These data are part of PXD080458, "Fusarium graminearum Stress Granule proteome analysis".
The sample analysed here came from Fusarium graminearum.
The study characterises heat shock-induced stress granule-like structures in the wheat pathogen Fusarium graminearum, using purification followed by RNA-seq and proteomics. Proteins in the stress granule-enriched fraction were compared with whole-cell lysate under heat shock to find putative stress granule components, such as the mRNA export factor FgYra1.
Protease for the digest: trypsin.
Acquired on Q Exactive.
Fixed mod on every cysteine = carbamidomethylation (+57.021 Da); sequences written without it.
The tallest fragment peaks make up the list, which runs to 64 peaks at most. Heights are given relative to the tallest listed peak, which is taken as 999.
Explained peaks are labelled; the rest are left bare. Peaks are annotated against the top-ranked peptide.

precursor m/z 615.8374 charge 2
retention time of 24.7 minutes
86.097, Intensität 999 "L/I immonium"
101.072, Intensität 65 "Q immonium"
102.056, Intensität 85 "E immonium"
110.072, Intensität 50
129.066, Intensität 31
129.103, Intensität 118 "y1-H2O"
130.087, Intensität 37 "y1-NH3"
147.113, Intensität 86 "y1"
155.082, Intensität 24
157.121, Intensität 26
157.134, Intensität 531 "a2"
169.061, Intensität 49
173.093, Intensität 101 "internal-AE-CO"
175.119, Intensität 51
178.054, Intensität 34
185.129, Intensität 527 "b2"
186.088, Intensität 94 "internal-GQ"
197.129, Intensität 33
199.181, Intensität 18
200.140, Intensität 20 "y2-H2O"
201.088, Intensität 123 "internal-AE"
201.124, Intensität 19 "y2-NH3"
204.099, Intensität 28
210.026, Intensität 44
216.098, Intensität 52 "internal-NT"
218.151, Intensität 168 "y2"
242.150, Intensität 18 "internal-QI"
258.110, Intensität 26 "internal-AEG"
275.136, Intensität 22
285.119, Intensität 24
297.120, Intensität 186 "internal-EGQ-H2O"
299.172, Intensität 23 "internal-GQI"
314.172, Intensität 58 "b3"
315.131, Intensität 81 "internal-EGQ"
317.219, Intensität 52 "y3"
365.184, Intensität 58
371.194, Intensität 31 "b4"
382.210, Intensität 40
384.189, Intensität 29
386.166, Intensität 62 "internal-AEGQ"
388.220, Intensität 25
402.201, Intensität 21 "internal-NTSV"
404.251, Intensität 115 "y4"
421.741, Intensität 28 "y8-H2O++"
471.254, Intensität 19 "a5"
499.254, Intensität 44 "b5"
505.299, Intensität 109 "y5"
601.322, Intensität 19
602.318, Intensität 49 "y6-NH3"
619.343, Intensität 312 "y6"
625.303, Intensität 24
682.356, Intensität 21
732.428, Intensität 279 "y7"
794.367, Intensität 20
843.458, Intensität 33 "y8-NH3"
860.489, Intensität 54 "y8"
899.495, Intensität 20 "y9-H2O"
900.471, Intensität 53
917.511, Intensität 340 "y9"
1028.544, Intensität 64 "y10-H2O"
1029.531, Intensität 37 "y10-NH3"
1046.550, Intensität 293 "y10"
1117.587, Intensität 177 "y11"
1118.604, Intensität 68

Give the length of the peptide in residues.
The peptide has 12 residues.

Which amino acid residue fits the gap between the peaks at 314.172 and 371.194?
The two peaks differ by 57.022; this matches glycine (G), residue mass 57.021.

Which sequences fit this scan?
1. IAEGQINTSVAK 99%

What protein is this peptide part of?
Phospholipid/glycerol acyltransferase domain-containing protein (FUG_LOCUS511816, A0A2H3H8C1, Gibberella zeae), residues 248 to 259.

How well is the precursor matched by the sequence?
Since the calculated m/z is 615.8381, the error works out to -1.1 ppm.

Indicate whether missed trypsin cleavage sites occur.
No missed cleavages.

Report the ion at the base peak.
The ion observed at m/z 86.097 is L/I immonium. It represents the immonium ion of leucine or isoleucine.